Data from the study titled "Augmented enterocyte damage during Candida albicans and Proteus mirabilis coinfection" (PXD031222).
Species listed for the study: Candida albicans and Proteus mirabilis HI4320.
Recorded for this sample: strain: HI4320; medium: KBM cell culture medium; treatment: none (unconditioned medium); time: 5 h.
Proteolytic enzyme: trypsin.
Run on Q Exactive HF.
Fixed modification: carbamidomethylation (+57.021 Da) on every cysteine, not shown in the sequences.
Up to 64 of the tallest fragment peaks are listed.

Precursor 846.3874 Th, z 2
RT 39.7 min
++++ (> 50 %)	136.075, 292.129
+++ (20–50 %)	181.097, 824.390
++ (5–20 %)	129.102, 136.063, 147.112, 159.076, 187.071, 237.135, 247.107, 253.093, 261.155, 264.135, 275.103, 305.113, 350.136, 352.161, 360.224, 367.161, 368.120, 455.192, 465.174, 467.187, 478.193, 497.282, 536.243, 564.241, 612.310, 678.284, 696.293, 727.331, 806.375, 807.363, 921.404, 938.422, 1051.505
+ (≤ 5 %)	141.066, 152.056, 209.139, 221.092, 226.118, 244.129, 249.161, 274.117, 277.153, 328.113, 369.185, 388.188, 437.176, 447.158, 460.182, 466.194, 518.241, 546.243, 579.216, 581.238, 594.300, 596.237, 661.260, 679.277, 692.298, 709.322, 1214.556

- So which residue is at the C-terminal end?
  The residue is lysine (K).

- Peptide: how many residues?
  Peptide length = 14 residues.

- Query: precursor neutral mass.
  Evaluating 2 × (m/z − 1.00728) gives 1690.760 Da.

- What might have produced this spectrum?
  GEYQYLNPN[Deamidated]DHVNK (99%)

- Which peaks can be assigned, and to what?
  - y(1), 147.112
- y(2), 261.155
- y(3), 360.224
- y(4), 497.282
- y(5), 612.310
- y(6), 727.331
- y(7), 824.390
- y(8), 938.422
- y(9), 1051.505
- b(2), 187.071
- b(3), 350.136
- b(4), 478.193
- y(1)-H2O, 129.102
- y(2)-NH3, 244.129
- y(5)-H2O, 594.300
- y(6)-H2O, 709.322
- y(7)-H2O, 806.375
- y(7)-NH3, 807.363
- y(8)-NH3, 921.404
- b(4)-H2O, 460.182
- a(2), 159.076
- internal-HV-CO, 209.139
- internal-HV, 237.135
- internal-YL-CO, 249.161
- internal-DH, 253.093
- internal-YQ-CO, 264.135
- internal-YL, 277.153
- internal-YQ, 292.129
- internal-PN[Deamidated]D, 328.113
- internal-DHV, 352.161
- internal-N[Deamidated]DH, 368.120
- internal-YQY, 455.192
- internal-PN[Deamidated]DH, 465.174
- internal-N[Deamidated]DHV, 467.187
- internal-PN[Deamidated]DHV, 564.241
- internal-PN[Deamidated]DHVN, 678.284
- imm. Y, 136.075

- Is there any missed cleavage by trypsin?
  No.

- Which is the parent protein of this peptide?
  Aspartate ammonia-lyase (aspA, B4EXE5, Proteus mirabilis), residues 127 to 140.